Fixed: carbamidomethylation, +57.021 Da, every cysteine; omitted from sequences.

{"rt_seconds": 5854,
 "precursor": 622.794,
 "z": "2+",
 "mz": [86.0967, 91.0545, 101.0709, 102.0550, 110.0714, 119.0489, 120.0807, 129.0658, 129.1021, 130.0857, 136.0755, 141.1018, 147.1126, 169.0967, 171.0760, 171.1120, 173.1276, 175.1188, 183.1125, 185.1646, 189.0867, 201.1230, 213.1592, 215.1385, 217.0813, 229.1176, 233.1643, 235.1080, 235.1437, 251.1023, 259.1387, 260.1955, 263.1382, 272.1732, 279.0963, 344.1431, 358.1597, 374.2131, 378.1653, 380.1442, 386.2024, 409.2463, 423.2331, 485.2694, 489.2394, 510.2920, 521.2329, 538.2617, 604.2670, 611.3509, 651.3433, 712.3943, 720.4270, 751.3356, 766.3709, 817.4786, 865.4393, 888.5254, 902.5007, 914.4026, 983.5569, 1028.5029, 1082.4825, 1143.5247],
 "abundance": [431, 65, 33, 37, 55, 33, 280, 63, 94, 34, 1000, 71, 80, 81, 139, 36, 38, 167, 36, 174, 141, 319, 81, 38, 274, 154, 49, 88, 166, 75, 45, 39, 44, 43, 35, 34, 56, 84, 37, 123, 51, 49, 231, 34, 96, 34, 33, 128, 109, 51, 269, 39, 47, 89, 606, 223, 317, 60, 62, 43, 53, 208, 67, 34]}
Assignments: 175.1188: y1 +R | 423.2331: y3 +FT | 538.2617: y4 +D | 651.3433: y5 +I | 766.3709: y6 +D | 865.4393: y7 +V | 1028.5029: y8 +Y | 1143.5247: y9 +D | 217.0813: b2 +TD | 380.1442: b3 +Y | 259.1387: y2-NH3 | 521.2329: y4-NH3 | 189.0867: a2 | 201.1230: internal DI-CO | 229.1176: internal DI | 235.1437: internal YV-CO | 251.1023: internal DY-CO | 263.1382: internal YV | 279.0963: internal DY | 344.1431: internal DID | 378.1653: internal DYV | 86.0967: Imm-L/I | 120.0807: Imm-F | 136.0755: Imm-Y
Possible sequences:
1) TDYVDIDFTR (99%)
Molecular formula: C55H81N13O20
Monoisotopic mass: 1243.5721 Da
Intensity explained: 66%
Bonds covered: 8 of 9
Organism: Mytilus edulis
Measured neutral mass: 1243.573 Da
Residues the ladder does not order: F8-T9

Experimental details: Taxonomy: Mytilus edulis. Recorded for this sample: material: digestive gland mitochondria; extract: phosphoprotein enrichment; treatment: normoxic control. Enzyme: trypsin. Source instrument: Q Exactive.